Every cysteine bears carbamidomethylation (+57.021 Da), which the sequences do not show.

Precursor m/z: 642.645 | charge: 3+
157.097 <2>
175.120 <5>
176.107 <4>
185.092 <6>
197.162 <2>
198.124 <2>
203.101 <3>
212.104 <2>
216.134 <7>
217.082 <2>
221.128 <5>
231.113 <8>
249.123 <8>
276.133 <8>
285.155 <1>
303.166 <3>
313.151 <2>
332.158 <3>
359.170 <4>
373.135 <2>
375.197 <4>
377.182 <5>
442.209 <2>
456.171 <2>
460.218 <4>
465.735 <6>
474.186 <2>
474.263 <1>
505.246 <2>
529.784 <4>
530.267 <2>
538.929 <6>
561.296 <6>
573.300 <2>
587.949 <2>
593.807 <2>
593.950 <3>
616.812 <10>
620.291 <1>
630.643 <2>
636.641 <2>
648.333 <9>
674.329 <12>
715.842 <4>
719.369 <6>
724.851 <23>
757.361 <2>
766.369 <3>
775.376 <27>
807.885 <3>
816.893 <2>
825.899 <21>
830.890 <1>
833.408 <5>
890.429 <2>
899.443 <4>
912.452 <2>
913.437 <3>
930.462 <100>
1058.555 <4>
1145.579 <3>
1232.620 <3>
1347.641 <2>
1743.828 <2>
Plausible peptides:
1) GAFTTTDSSKPNASSVAER (confidence 99%)
Modifications: none
Intensity explained: 88%
Backbone bonds with an ion: 16 of 18
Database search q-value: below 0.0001
From protein: NCA2 protein (SMACR_00951, A0A8S8ZUS8)
Annotation:
y1 175.120
internal-TT-H2O 185.092
internal-SK-H2O 198.124
internal-TT 203.101
internal-PN 212.104
internal-SK 216.134
internal-TD 217.082
internal-FT-CO 221.128
internal-FT-H2O 231.113
internal-FT 249.123
b3 276.133
internal-SSK-H2O 285.155
internal-SSK 303.166
b4-H2O 359.170
y3 375.197
b4 377.182
b5-H2O 460.218
y9++ 465.735
y4 474.263
y10++ 529.784
y5 561.296
y11++ 573.300
y12++ 616.812
parent-H2O+++ 636.641
y6 648.333
y13++ 674.329
y14-H2O++ 715.842
y7 719.369
y14++ 724.851
y15-H2O++ 766.369
y15++ 775.376
y16-H2O++ 816.893
y16++ 825.899
y8 833.408
y17-H2O++ 890.429
y17++ 899.443
y9-H2O 912.452
y9-NH3 913.437
y9 930.462
y10 1058.555
y11 1145.579
y12 1232.620
y13 1347.641

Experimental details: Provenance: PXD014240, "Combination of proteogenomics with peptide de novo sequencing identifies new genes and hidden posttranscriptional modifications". Sample origin: Sordaria macrospora. Recorded for this sample: strain: R19027 (wild type); genotype: wild type; genome: PRJNA391581; material: mycelium; time: 7 days; medium: BMM liquid medium; method: trypsin digestion, pH 8. Proteolysis was carried out with trypsin.